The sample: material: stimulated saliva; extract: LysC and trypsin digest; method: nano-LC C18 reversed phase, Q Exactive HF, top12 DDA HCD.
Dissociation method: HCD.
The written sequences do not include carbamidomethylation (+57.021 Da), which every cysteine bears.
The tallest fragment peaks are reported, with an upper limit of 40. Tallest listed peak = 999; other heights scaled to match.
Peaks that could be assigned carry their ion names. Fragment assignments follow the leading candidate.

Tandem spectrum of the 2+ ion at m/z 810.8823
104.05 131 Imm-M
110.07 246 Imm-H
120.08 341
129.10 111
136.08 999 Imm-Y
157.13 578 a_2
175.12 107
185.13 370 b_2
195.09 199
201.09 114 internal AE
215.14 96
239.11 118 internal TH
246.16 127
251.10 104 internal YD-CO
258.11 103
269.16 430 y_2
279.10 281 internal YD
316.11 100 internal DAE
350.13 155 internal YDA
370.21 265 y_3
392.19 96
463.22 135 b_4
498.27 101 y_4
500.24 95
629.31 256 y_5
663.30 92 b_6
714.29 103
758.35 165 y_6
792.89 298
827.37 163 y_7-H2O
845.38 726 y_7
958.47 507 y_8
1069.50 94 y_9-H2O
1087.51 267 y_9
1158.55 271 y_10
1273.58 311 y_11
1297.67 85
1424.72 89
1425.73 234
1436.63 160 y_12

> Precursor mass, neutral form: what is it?
The neutral mass is 1619.750 Da, from (m/z − 1.00728) × 2.

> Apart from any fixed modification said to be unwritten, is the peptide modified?
Yes, deamidation on Q9.

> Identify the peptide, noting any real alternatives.
ALYDAELSQ[Deamidated]MQTHI
ID confidence: near certain, 99%
Alternatives: nothing close

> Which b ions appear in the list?
b2, b4 and b6.

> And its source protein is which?
Keratin, type II cytoskeletal 6A (KRT6A, P02538), residues 300 to 313 (other genes whose proteins hold it: 2).

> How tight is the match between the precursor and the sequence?
The theoretical value, m/z 810.8823, yields a relative error of 0.0 ppm.

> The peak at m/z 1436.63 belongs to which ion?
For m/z 1436.63, the assignment is y_12: the last 12 residues (YDAELSQMQTHI), charge 1+.